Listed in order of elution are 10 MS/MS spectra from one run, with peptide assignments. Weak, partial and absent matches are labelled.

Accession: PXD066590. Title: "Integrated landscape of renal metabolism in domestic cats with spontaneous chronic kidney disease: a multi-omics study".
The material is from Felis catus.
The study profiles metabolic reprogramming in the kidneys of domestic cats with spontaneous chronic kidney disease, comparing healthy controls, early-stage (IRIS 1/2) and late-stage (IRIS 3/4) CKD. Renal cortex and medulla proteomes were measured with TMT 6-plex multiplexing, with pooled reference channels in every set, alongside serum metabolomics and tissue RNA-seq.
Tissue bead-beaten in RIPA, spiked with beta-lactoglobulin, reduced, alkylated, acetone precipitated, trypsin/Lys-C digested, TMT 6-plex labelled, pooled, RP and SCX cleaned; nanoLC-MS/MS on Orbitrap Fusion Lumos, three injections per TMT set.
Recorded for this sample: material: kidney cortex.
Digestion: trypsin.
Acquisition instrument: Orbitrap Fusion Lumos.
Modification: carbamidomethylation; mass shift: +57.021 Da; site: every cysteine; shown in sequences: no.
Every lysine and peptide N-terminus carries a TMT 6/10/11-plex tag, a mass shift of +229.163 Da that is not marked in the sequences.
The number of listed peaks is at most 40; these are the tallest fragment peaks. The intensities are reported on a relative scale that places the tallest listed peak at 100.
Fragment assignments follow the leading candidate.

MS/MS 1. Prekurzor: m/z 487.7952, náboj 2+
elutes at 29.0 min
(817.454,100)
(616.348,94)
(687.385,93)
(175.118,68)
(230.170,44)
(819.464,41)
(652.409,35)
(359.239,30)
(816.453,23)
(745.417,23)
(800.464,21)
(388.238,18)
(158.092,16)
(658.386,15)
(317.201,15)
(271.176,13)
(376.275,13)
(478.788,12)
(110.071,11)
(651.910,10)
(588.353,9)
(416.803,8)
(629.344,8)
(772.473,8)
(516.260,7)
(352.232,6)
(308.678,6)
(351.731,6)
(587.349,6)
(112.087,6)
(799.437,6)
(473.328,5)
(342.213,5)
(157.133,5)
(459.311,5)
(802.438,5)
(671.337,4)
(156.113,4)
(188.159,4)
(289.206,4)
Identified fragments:
mz,ion
616.348,b4
687.385,b5
175.118,y1
230.170,tag ion
359.239,y3
800.464,b6
388.238,b2
158.092,y1-NH3
658.386,y6
317.201,b1
271.176,y2-NH3
478.788,precursor-H2O++
588.353,a4
772.473,a6
587.349,y5
112.087,immonium R-NH3
342.213,y3-NH3
459.311,a3
289.206,a1
Sequence: SAVEALR
ID confidence: 0.30
Competing matches: SAVEAIR (confidence 0.30)
Observed mass: 973.576 Da

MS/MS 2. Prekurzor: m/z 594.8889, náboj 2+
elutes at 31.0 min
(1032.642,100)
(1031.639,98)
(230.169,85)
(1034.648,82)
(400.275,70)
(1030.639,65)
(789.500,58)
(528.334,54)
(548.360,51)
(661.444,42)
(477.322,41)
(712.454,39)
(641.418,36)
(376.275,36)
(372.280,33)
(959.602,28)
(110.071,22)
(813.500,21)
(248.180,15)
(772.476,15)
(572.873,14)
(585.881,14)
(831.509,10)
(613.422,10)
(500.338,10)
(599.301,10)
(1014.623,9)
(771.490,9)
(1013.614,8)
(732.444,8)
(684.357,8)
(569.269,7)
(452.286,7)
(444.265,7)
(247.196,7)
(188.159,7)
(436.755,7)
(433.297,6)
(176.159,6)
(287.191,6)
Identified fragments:
mz,ion
230.169,tag ion
528.334,b3
548.360,y3
661.444,y4
477.322,y2
712.454,b5
641.418,b4
376.275,y1
813.500,b6
585.881,precursor-H2O++
613.422,a4
500.338,a3
Sequence: NLALATK
ID confidence: 0.50
Observed mass: 1187.763 Da

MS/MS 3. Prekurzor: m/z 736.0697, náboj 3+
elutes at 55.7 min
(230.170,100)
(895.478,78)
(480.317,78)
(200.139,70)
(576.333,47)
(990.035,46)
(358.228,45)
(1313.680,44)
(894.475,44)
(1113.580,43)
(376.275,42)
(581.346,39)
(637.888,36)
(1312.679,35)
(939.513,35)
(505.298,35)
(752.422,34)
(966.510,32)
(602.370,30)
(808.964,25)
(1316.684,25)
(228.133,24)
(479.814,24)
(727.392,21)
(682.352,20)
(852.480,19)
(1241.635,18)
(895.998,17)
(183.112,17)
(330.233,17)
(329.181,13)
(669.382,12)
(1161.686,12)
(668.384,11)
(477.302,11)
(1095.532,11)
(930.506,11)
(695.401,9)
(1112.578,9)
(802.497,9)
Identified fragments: -
Sequence: unassigned
Observed mass: 2205.187 Da

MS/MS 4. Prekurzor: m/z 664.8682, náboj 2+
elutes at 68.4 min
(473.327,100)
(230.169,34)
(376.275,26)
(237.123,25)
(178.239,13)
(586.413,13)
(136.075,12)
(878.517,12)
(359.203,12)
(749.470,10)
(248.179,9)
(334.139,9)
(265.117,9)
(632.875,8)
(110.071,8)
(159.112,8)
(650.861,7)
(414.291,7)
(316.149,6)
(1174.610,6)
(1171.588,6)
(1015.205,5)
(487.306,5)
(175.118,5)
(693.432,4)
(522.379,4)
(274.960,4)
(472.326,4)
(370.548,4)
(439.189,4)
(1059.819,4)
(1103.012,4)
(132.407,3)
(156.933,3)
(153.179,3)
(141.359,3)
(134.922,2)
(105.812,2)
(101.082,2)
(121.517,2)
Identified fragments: -
Sequence: no reliable match
Observed mass: 1327.722 Da

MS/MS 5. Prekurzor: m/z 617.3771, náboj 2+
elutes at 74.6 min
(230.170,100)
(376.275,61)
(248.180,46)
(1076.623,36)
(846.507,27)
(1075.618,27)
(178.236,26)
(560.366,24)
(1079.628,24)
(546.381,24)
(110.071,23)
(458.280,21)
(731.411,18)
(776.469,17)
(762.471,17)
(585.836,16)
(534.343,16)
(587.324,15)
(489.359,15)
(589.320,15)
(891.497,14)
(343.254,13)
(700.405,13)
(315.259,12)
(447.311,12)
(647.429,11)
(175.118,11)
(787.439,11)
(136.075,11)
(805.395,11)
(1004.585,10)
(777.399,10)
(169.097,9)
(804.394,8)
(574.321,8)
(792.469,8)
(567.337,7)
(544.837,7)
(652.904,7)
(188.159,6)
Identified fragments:
mz,ion
230.170,tag ion
376.275,y1
458.280,b2
776.469,y5
534.343,y3
587.324,b3
891.497,y6
343.254,b1
700.405,b4
315.259,a1
447.311,y2
647.429,y4
787.439,b5
Sequence: LDELSAK
ID confidence: 0.95
Chemical formula: C49[13C]8H98N10[15N]2O17
Precursor mass error: +1.2 ppm
Share of listed intensity explained: 41%
Observed mass: 1232.740 Da

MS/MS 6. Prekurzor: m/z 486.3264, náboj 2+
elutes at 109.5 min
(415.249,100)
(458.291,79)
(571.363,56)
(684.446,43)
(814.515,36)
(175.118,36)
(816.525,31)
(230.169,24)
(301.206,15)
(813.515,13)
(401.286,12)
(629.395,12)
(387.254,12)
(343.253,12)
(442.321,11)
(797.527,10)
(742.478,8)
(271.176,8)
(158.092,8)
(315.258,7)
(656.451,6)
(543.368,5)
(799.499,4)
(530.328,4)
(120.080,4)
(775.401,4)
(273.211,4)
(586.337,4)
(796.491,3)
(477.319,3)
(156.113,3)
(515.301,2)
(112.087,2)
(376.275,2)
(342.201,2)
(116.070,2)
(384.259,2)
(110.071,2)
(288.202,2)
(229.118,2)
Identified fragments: -
Sequence: none found
Observed mass: 970.638 Da

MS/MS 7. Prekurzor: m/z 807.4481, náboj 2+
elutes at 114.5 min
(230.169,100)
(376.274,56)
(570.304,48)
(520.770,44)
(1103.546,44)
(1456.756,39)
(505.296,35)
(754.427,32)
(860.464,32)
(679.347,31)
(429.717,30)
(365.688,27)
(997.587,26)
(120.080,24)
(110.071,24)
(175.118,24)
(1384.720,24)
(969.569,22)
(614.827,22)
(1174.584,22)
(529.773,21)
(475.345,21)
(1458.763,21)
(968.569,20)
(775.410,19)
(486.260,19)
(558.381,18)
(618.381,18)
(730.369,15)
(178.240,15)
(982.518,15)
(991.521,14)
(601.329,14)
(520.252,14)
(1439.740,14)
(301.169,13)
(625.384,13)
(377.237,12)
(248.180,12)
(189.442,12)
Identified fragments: -
Sequence: unidentified
Observed mass: 1612.882 Da

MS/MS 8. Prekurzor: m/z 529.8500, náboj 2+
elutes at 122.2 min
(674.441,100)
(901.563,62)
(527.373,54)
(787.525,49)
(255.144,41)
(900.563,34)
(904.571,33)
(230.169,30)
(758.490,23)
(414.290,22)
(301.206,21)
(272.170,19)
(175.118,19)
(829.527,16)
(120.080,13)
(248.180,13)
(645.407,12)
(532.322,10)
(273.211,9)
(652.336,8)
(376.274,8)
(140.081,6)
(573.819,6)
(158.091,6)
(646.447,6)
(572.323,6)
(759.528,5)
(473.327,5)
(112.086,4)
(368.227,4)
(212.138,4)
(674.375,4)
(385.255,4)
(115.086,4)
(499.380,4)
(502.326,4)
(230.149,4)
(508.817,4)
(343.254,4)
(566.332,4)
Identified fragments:
mz,ion
674.441,b4
527.373,b3
787.525,b5
255.144,y2-NH3
230.169,tag ion
758.490,y6
414.290,b2
301.206,b1
272.170,y2
175.118,y1
120.080,immonium F
645.407,y5
532.322,y4
273.211,a1
158.091,y1-NH3
646.447,a4
759.528,a5
112.086,immonium R-NH3
368.227,y3-NH3
385.255,y3
499.380,a3
Sequence: ALLFIPR
ID confidence: 0.90
Chemical formula: C49[13C]4H88N11[15N]O10
Precursor mass error: +0.3 ppm
Share of listed intensity explained: 67%
Observed mass: 1057.685 Da

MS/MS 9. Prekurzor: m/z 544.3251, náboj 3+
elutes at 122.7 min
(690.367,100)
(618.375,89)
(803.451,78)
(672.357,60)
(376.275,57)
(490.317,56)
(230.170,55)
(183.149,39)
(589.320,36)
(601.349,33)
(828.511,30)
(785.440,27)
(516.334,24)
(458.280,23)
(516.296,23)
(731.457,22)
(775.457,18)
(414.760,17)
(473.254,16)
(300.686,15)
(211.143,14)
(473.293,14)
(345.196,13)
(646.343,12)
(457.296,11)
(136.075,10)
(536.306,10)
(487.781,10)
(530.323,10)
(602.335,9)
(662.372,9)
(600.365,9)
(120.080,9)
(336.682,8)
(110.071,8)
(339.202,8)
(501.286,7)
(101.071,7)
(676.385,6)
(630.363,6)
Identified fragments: -
Sequence: unassigned
Observed mass: 1629.953 Da

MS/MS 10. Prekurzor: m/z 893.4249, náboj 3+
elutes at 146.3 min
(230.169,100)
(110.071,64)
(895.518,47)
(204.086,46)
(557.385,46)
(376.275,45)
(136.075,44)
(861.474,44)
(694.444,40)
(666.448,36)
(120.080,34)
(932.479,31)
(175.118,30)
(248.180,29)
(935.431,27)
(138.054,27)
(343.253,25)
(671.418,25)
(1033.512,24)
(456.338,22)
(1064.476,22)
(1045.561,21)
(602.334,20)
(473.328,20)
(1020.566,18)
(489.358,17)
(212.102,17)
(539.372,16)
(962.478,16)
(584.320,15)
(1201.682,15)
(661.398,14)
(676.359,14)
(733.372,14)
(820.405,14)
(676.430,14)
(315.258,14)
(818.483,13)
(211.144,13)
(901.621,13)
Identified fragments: -
Sequence: not identified
Observed mass: 2677.253 Da